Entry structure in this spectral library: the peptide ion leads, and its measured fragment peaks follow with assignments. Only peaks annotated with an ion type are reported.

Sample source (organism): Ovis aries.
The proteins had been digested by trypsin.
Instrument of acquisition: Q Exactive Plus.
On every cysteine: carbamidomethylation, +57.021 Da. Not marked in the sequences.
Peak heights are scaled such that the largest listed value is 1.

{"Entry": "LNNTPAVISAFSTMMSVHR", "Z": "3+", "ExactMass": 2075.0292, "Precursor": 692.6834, "mz_values": [175.119,211.108,228.134,268.165,312.177,381.252,498.278,629.319,861.405,948.439,1095.507,1253.575,1366.660,1465.722], "intensity_values": [0.364,0.210,0.434,0.676,0.132,0.133,0.288,0.487,0.383,0.711,0.599,1.000,0.572,0.125], "ann": ["y1","b2-NH3","b2","internal PAV","y2","internal PAVI","y4","y5","y7","y8","y9","y11","y12","y13"]}
Certainty: 99%

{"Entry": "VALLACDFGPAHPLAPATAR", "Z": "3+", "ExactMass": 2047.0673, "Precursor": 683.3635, "mz_values": [143.117,171.113,175.119,185.128,226.119,284.197,515.296,586.332,653.354,796.466,826.404,826.904,933.530,1101.616,1158.639], "intensity_values": [0.144,0.311,0.212,0.092,0.243,0.226,0.196,0.105,0.091,1.000,0.101,0.115,0.156,0.118,0.132], "ann": ["a2","b2","y1","internal AL","internal GPA","b3","y5","y6","y13++","y8","y16++","y16++ isotope","y9","y11","y12"]}
Certainty: 99%

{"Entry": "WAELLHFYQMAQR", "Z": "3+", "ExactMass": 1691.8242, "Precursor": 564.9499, "mz_values": [120.081,136.076,159.091,175.119,201.087,230.128,251.150,257.139,285.134,314.171,505.255,540.755,633.316,796.375,943.444,1080.506], "intensity_values": [0.867,0.515,1.000,0.365,0.175,0.089,0.074,0.105,0.081,0.109,0.162,0.127,0.213,0.548,0.662,0.295], "ann": ["immonium F","immonium Y","immonium W","y1","internal AE","a2","internal LH","internal HF-CO","internal HF","internal AEL","y4","y8++","y5","y6","y7","y8"]}
Certainty: 99%

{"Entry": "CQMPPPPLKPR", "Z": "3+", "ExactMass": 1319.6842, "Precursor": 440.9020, "mz_values": [104.053,133.043,175.119,272.171,289.096,305.705,354.232,400.266,402.758,420.136,451.284,513.351,517.189,610.403,707.455,804.508], "intensity_values": [0.213,0.294,0.320,0.201,0.403,0.135,0.351,0.122,0.281,0.345,0.154,0.177,0.216,1.000,0.560,0.304], "ann": ["immonium M","a1","y1","y2","b2","y5++","y6++","y3","y7++","b3","y8++","y4","b4","y5","y6","y7"]}
Certainty: 99%